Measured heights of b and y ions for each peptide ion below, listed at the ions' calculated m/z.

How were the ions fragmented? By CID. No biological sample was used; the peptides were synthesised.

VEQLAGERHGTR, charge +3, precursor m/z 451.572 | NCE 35
167.098	1	y3^2
175.119	1	y1
229.118	13	b2
235.627	1	y4^2
313.678	1	y5^2
333.188	1	y3
357.177	5	b3
378.199	1	y6^2
406.710	12	y7^2
442.228	13	y8^2
442.235	13	b8^2
470.247	3	y4
470.261	3	b4
498.770	27	y9^2
510.765	1	b9^2
541.298	1	b5
562.800	100	y10^2
598.320	1	b6
627.321	29	y11^2
727.362	1	b7
883.449	1	y8
883.463	1	b8
1077.544	1	b10

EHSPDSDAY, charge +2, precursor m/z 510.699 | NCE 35
182.081	45	y1
253.118	10	y2
267.109	2	b2
327.130	1	b6^2
354.141	2	b3
368.145	2	y3
384.643	3	b7^2
420.162	37	b8^2
446.178	1	y8^2
451.194	1	b4
455.177	3	y4
566.221	4	b5
570.204	1	y5
653.253	4	b6
667.257	1	y6
754.289	2	y7
768.279	14	b7
839.317	100	b8
891.348	1	y8

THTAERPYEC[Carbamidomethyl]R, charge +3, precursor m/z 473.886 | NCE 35
168.078	1	y2^2
175.119	1	y1
206.103	1	b4^2
239.114	23	b2
270.624	1	b5^2
335.150	8	y2
340.162	5	b3
348.675	1	b6^2
362.658	1	y5^2
397.201	1	b7^2
411.199	4	b4
440.708	16	y6^2
464.192	1	y3
478.733	1	b8^2
505.230	2	y7^2
540.241	1	b5
540.748	15	y8^2
543.254	3	b9^2
591.272	100	y9^2
623.269	1	b10^2
627.255	1	y4
659.802	1	y10^2
696.342	1	b6
724.308	3	y5
793.395	1	b7
956.458	1	b8
1009.452	1	y7

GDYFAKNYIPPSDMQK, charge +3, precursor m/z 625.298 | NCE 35
203.610	1	y3^2
261.123	1	y4^2
275.171	1	y2
336.119	5	b3
353.165	2	y6^2
398.685	8	b7^2
401.692	69	y7^2
406.212	2	y3
458.234	7	y8^2
480.217	22	b8^2
483.187	1	b4
521.239	3	y4
536.759	100	b9^2
539.766	24	y9^2
554.225	3	b5
585.285	6	b10^2
596.787	59	y10^2
608.271	13	y5
677.327	1	b12^2
682.320	2	b6
696.353	1	y12^2
705.324	8	y6
769.887	2	y13^2
796.362	17	b7
800.361	6	b14^2
802.376	82	y7
851.419	7	y14^2
864.390	11	b15^2
915.460	4	y8
959.426	17	b8
1072.510	34	b9
1078.524	3	y9

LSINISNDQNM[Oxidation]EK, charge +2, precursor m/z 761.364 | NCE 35
276.155	1	y2
314.207	1	b3
423.191	3	y3
428.250	9	b4
491.201	1	y8^2
537.234	8	y4
541.334	13	b5
547.743	2	y9^2
604.764	7	y10^2
628.366	2	b6
661.306	16	y11^2
665.292	9	y5
704.822	4	y12^2
742.409	4	b7
780.319	11	y6
857.436	5	b8
894.362	20	y7
981.394	100	y8
985.495	3	b9
1094.478	17	y9
1099.538	2	b10
1208.521	14	y10
1246.573	2	b11
1321.605	1	y11
1375.616	3	b12
1408.637	1	y12